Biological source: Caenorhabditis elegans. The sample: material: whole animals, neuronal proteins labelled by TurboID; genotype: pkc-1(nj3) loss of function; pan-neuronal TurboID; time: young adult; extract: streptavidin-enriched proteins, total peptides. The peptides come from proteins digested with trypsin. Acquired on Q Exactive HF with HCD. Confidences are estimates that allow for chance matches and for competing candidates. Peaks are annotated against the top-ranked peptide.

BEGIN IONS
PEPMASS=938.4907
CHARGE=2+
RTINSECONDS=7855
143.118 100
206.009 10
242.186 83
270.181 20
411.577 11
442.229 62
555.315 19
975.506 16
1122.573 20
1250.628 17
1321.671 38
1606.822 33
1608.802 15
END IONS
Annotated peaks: {"y8": 975.506, "y9": 1122.573, "y10": 1250.628, "y11": 1321.671, "y14": 1606.822, "b2": 270.181, "b4": 442.229, "b5": 555.315, "a1": 143.118, "a2": 242.186}
Suggested sequence: [+57.0215]-IVGDLAQFMVQNNLTR
Estimated confidence: low, 40%